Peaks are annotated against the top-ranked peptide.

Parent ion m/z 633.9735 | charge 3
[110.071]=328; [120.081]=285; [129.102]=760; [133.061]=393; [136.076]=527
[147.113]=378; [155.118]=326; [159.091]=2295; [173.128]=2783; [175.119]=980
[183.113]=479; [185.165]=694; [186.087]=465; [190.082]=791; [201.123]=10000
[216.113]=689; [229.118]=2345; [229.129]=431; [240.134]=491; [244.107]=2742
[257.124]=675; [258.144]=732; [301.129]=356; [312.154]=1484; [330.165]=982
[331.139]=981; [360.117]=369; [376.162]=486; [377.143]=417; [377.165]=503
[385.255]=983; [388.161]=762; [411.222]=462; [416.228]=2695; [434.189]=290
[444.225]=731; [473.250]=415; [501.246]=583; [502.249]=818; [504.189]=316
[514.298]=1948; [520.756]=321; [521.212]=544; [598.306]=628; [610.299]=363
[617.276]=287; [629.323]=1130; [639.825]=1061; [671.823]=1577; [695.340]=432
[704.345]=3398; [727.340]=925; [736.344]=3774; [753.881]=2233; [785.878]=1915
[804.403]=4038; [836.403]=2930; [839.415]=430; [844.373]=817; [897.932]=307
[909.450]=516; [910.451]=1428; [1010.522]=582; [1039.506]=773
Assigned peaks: 201.123 (a(2)) | 804.403 (y(14)-CH4SO^2) | 736.344 (y(12)^2) | 704.345 (y(12)-CH4SO^2) | 836.403 (y(14)^2) | 229.118 (b(2)) | 753.881 (y(13)-CH4SO^2) | 514.298 (y(4)) | 785.878 (y(13)^2) | 671.823 (y(11)^2) | 312.154 (b(3)-H2O) | 629.323 (y(5)) | 639.825 (y(11)-CH4SO^2) | 385.255 (y(3)) | 330.165 (b(3)) | 175.119 (y(1)) | 1039.506 (y(9)) | 598.306 (y(10)^2) | 411.222 (b(4)-H2O)
Leading candidate: DITVEM[Oxidation]RPPTDDEPIR
Match probability: 0.99
Mods: oxidation on M6 | Chemical formula: C79H130N22O30S | Calculated mass: 1898.9044 Da | Intensity explained: 56% | Bond coverage: 10 of 15 | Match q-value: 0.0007 | Protein: Conserved protein (Rv3747, O69714) | Position in protein: 55-70 | Species: Mycobacterium tuberculosis | Observed mass: 1898.899 Da

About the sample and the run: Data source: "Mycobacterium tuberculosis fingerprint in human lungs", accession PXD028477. The study's record names Homo sapiens and Mycobacterium tuberculosis H37Rv. Conditions of this sample: material: exhaled breath condensate; extract: total protein, trypsin digest. Enzymatic digestion was performed using trypsin. Instrument of acquisition: Q Exactive HF-X.